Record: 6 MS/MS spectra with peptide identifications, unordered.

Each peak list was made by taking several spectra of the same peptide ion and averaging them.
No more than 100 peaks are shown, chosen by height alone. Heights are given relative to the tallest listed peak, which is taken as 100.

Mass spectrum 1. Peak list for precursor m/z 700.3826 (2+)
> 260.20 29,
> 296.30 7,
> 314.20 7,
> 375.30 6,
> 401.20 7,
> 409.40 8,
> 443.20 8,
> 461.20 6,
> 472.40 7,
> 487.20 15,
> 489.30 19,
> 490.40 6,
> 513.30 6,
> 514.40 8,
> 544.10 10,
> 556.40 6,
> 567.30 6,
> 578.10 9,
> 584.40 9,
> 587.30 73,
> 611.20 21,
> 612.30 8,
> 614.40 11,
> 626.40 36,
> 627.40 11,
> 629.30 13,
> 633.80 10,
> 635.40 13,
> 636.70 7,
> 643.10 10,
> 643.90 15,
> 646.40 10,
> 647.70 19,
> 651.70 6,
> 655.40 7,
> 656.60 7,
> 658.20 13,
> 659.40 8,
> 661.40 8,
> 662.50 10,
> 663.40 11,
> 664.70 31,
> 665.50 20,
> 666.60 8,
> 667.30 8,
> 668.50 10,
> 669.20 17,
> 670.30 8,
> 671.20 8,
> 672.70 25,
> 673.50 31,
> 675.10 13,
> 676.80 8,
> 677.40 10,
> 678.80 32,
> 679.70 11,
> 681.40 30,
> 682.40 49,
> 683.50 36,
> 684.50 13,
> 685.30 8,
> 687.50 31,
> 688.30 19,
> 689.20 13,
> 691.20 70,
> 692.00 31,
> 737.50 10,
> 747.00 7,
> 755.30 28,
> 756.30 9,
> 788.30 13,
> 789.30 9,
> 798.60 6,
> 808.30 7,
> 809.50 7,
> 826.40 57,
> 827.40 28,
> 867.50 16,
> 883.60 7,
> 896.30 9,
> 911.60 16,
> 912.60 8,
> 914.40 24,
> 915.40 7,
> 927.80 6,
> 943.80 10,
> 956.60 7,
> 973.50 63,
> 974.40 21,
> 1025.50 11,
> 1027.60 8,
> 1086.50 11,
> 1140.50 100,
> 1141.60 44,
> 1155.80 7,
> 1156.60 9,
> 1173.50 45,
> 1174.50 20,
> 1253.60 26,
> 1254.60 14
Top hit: IISLFAEHNDLK - almost certain, 99%
Molecular formula: C64H102N16O19
Ions assigned:
1140.50 → b10
587.30 → y10^2+
691.20 → p-H2O^2+
973.50 → y8
826.40 → y7
1173.50 → y10
1141.60 → b10 isotope
626.40 → y5
260.20 → y2
827.40 → y7 isotope
755.30 → y6
1253.60 → b11
974.40 → y8 isotope
1174.50 → y10 isotope
489.30 → y4
911.60 → b8
487.20 → y8^2+
643.90 → y11^2+
1254.60 → b11 isotope
1025.50 → b9
1086.50 → y9
756.30 → y6 isotope
912.60 → b8 isotope
296.30 → b3-H2O
314.20 → b3
808.30 → y7-H2O
375.30 → y3
490.40 → y4 isotope
556.40 → b5-H2O

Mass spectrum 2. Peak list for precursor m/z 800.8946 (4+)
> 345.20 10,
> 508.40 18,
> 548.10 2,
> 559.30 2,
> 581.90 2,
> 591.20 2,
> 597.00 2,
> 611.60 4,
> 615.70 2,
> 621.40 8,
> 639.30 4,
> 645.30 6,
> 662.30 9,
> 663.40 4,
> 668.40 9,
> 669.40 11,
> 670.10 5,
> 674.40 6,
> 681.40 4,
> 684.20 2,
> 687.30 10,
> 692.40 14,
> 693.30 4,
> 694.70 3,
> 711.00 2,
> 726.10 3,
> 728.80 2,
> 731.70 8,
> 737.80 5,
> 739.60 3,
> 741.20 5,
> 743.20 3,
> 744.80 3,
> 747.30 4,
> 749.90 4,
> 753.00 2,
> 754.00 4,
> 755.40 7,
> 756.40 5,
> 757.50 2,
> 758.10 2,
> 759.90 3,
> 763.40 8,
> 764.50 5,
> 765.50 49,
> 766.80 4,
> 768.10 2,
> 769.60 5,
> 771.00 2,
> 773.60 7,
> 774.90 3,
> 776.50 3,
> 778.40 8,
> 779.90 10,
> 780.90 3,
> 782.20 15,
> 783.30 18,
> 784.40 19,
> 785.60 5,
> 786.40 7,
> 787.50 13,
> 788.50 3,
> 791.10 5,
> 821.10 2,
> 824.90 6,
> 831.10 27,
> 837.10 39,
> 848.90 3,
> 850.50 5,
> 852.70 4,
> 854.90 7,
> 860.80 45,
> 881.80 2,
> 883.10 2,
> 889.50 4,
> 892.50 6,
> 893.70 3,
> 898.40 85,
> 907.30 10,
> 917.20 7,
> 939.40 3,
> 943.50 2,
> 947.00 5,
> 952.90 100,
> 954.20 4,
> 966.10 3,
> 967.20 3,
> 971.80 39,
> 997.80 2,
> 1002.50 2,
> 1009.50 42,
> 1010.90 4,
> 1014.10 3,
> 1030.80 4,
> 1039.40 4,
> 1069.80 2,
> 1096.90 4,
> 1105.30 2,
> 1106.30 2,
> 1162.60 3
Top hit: NGNKPEDERDHLTVVGATSGDTGSAAIYGLR - almost certain, 99%
Molecular formula: C133H214N42O50
Ions assigned:
952.90 → b28^3+
898.40 → y19^2+
765.50 → b22^3+
860.80 → b26^3+
1009.50 → b30^3+
837.10 → b25^3+
971.80 → b29^3+
784.40 → b23^3+
508.40 → y4
692.40 → y6
345.20 → y3
731.70 → b21^3+
621.40 → y5
763.40 → y7
755.40 → b7
850.50 → y8
764.50 → y7 isotope
693.30 → y6 isotope
1162.60 → y12-H2O

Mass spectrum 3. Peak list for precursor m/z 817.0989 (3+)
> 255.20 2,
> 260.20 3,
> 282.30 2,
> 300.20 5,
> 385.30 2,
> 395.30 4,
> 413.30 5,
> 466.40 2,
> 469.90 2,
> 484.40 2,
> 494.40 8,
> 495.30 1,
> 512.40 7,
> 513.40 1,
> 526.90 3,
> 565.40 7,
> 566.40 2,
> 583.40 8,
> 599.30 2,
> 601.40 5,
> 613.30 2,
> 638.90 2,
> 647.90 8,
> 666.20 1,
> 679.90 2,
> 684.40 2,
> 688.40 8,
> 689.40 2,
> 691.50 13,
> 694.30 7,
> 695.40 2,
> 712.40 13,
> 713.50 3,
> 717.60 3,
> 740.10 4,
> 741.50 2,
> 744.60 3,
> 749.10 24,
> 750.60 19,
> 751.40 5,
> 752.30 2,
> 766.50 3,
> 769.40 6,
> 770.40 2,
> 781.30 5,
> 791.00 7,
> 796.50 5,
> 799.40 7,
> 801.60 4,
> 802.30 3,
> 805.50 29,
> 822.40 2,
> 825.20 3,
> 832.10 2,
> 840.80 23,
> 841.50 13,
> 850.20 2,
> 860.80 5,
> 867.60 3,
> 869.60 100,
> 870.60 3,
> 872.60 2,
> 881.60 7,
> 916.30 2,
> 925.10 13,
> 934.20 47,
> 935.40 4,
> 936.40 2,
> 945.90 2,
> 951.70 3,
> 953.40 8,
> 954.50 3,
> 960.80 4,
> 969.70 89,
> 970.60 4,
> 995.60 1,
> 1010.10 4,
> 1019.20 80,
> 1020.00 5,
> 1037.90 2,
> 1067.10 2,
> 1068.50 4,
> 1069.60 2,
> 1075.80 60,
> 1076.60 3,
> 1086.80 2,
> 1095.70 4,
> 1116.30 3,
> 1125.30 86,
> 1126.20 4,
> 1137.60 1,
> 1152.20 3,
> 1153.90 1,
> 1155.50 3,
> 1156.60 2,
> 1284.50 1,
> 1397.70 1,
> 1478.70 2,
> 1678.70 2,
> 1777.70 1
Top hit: SIVIVAEGAIDSELNHISPEDIK - almost certain, 99%
Molecular formula: C107H177N27O38
Ions assigned:
869.60 → y16^2+
969.70 → y18^2+
1125.30 → y21^2+
1019.20 → y19^2+
1075.80 → y20^2+
934.20 → y17^2+
805.50 → y14^2+
749.10 → y13^2+
840.80 → y15^2+
750.60 → y21^3+
691.50 → y12^2+
712.40 → b7
925.10 → b18^2+ or y17-H2O^2+
688.40 → y6
494.40 → b5-H2O
647.90 → y11^2+
881.60 → b17^2+
512.40 → b5
565.40 → b6-H2O
769.40 → b8
413.30 → b4
601.40 → y5
300.20 → b3
1068.50 → b11
1095.70 → b21^2+
395.30 → b4-H2O
801.60 → y7
1152.20 → b22^2+
713.50 → b7 isotope
825.20 → b16^2+
260.20 → y2
689.40 → y6 isotope
1478.70 → y13-H2O
741.50 → a8
469.90 → y8^2+
770.40 → b8 isotope
1069.60 → b11 isotope
566.40 → b6-H2O isotope
495.30 → b5-H2O isotope
513.40 → b5 isotope

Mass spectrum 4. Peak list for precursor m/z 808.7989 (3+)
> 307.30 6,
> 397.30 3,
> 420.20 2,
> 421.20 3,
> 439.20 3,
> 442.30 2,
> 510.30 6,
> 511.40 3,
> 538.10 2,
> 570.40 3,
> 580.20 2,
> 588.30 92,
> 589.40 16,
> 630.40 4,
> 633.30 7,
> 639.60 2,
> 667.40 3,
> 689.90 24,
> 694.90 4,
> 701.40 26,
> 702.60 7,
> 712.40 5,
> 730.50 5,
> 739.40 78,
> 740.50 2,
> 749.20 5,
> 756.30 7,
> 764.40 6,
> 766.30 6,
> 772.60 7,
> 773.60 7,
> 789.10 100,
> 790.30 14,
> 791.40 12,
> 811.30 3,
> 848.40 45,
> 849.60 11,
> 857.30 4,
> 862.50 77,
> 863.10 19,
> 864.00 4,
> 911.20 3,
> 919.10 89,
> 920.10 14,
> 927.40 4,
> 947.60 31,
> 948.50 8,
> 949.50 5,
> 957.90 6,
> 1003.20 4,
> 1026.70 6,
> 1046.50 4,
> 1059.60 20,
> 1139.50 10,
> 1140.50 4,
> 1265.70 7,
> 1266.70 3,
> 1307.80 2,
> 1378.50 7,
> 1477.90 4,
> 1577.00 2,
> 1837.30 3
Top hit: LVLIASDVDPIELVVFLPALC(cam)K - almost certain, 99%
Molecular formula: C114H190N24O31S
Ions assigned:
789.10 → b15^2+
588.30 → y5
919.10 → b17^2+
739.40 → b14^2+
862.50 → b16^2+
848.40 → y7
947.60 → y8
701.40 → y6
689.90 → b13^2+
1059.60 → b20^2+
589.40 → y5 isotope
849.60 → y7 isotope
1139.50 → b21^2+
948.50 → y8 isotope
633.30 → b12^2+
702.60 → y6 isotope
1265.70 → b12
510.30 → b5
712.40 → b7
730.50 → b14-H2O^2+
1003.20 → b19^2+
1046.50 → y9
1477.90 → b14
439.20 → b4
1266.70 → b12 isotope
1577.00 → b15
420.20 → y3

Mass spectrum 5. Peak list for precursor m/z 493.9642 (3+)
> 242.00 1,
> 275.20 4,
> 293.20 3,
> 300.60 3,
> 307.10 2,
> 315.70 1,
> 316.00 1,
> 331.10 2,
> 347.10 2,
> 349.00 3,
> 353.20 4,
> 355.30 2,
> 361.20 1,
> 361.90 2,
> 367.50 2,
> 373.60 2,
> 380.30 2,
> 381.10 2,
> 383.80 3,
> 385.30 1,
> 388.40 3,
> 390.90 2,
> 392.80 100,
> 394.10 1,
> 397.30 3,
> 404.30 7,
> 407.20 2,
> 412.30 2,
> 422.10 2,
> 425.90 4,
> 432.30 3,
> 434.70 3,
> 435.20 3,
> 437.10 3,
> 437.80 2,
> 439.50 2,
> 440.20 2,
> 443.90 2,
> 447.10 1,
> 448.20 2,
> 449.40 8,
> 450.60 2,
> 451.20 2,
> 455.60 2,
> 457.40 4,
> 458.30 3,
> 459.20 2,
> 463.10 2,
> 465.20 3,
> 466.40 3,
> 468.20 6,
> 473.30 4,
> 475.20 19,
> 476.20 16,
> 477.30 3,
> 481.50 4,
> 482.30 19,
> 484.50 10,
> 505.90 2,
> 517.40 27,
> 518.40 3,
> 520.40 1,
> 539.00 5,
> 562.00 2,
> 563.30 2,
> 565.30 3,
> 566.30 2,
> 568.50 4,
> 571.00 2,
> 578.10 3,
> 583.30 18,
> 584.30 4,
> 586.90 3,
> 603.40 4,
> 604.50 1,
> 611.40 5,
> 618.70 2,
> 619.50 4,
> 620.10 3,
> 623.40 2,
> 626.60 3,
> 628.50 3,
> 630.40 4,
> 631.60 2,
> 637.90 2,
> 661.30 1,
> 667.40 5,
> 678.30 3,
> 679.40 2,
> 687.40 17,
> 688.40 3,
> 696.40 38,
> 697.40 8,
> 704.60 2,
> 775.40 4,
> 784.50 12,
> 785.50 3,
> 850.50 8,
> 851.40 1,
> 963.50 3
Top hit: IQILDLPGIIEGAK - almost certain, 99%
Molecular formula: C68H118N16O20
Ions assigned:
392.80 → y8^2+
696.40 → b6
517.40 → y5
482.30 → b9^2+
583.30 → b5
687.40 → y7
784.50 → y8
449.40 → y9^2+
697.40 → b6 isotope
850.50 → b8
404.30 → y4
275.20 → y3
584.30 → b5 isotope
630.40 → y6
963.50 → b9
688.40 → y7 isotope
565.30 → b5-H2O
518.40 → y5 isotope
785.50 → y8 isotope
631.60 → y6 isotope
851.40 → b8 isotope

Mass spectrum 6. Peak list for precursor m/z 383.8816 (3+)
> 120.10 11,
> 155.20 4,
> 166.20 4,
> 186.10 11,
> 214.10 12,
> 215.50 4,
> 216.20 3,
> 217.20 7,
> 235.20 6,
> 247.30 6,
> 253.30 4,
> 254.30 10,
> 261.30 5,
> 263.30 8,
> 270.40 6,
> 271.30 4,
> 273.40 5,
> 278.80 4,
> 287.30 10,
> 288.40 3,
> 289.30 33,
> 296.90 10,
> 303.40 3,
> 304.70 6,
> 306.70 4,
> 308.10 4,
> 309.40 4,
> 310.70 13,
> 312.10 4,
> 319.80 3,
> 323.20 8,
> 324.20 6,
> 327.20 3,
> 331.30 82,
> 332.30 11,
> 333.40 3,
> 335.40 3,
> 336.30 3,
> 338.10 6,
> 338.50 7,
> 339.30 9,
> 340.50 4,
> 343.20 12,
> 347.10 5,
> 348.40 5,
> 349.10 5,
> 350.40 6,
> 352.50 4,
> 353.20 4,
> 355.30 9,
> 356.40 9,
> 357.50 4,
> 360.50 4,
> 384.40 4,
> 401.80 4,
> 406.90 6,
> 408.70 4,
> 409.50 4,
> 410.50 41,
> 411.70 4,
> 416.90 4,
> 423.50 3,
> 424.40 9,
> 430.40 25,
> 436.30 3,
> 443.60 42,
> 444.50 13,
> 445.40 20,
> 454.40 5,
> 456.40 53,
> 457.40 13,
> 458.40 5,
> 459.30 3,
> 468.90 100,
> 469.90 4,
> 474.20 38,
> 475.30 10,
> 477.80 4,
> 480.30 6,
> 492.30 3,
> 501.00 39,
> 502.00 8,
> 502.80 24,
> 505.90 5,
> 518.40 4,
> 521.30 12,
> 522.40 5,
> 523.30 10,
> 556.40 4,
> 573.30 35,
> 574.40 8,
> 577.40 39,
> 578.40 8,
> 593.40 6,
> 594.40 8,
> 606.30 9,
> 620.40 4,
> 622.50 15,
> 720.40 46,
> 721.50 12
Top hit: NVPYVFVPSK - almost certain, 99%
Molecular formula: C56H84N12O14
Ions assigned:
468.90 → y8^2+
331.30 → y3
720.40 → b6
410.50 → b7^2+
577.40 → y5
474.20 → b4
573.30 → b5
289.30 → y5^2+
430.40 → y4
214.10 → b2
721.50 → b6 isotope
186.10 → a2
120.10 → imm. F
287.30 → b5^2+
475.30 → b4 isotope
578.40 → y5 isotope
574.40 → b5 isotope

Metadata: Organism: Schizosaccharomyces pombe. Fragmented by CID. MS2 resolution: low (0.5 m/z tolerance).